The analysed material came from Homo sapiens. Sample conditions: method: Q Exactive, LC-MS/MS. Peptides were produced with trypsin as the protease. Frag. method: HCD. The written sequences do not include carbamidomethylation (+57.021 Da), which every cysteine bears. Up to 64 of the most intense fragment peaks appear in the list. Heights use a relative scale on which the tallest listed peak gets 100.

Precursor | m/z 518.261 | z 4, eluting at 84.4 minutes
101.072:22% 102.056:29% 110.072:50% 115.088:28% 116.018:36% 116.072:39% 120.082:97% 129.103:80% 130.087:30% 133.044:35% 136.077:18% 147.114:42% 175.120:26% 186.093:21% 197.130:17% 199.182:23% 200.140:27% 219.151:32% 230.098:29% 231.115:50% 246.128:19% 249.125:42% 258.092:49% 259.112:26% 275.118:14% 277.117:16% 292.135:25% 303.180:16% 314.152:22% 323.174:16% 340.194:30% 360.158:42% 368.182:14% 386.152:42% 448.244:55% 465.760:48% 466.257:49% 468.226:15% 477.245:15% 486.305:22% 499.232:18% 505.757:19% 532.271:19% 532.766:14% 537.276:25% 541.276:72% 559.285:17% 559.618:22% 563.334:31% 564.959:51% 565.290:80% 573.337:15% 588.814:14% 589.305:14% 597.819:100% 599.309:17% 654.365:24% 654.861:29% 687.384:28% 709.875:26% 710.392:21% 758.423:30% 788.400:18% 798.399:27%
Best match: Q(deam)FTPCQLLADHANSPNKK (very strong, 98%)
PTMs: deamidation on Q1
Monoisotopic mass: 2069.0000 Da
Protein's organism: Homo sapiens
Assigned peaks: 147.114 [y(1)]; 486.305 [y(4)]; 573.337 [y(5)]; 687.384 [y(6)]; 758.423 [y(7)]; 448.244 [y(8)^2+]; 505.757 [y(9)^2+]; 541.276 [y(10)^2+]; 597.819 [y(11)^2+]; 654.365 [y(12)^2+]; 798.399 [y(14)^2+]; 564.959 [y(15)^3+]; 277.117 [b(2)]; 129.103 [y(1)-H2O]; 130.087 [y(1)-NH3]; 532.271 [y(10)-H2O^2+]; 532.766 [y(10)-NH3^2+]; 588.814 [y(11)-H2O^2+]; 589.305 [y(11)-NH3^2+]; 709.875 [y(13)-NH3^2+]; 259.112 [b(2)-H2O]; 360.158 [b(3)-H2O]; 102.056 [a(1)]; 249.125 [a(2)]; 230.098 [PC-CO internal]; 258.092 [PC internal]; 386.152 [PCQ internal]; 101.072 [imm Q]; 110.072 [imm H]; 120.082 [imm F]; 133.044 [imm C(cam)]; 565.290 [y(15)^3+ 13C]; 654.861 [y(12)^2+ 13C]